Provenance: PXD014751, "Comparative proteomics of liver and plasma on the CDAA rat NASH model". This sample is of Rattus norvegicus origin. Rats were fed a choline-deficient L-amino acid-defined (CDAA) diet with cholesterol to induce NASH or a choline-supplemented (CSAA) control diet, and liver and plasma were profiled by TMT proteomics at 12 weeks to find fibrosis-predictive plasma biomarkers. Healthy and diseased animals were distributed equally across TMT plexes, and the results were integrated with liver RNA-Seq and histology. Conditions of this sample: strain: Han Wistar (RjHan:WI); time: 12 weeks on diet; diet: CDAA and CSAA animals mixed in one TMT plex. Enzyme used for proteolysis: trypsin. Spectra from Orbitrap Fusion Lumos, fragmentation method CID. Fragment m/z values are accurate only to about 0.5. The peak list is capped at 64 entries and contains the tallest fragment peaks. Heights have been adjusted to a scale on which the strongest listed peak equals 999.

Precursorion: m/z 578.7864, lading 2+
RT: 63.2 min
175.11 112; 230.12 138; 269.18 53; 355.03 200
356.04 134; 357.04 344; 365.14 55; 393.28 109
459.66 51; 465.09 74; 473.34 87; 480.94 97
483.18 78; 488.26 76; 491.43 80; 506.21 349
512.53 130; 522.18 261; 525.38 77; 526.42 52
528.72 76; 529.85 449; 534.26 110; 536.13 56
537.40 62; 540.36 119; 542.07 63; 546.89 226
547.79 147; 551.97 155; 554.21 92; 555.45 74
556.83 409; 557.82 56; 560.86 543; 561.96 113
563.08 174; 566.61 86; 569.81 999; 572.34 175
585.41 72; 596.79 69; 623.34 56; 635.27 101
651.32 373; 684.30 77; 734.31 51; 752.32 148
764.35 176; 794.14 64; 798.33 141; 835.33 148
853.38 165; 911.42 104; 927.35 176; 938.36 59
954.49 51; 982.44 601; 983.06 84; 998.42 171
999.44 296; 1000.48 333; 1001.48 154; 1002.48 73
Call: [TMT6plex]-YEETTER
Confidence: 0.99
Runners-up: none found
Elemental formula: C46[13C]4H78N11[15N]O19
Calculated monoisotopic mass: 1155.5611 Da
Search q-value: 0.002
Order taken from the database: none
Annotation:
- 175.11: y1
- 506.21: y4
- 635.27: y5
- 764.35: y6
- 393.28: b1
- 522.18: b2
- 651.32: b3
- 752.32: b4
- 853.38: b5
- 982.44: b6
- 488.26: y4-H2O
- 734.31: b4-H2O
- 835.33: b5-H2O
- 365.14: a1
- 623.34: a3
- 954.49: a6
- 569.81: precursor-H2O 2+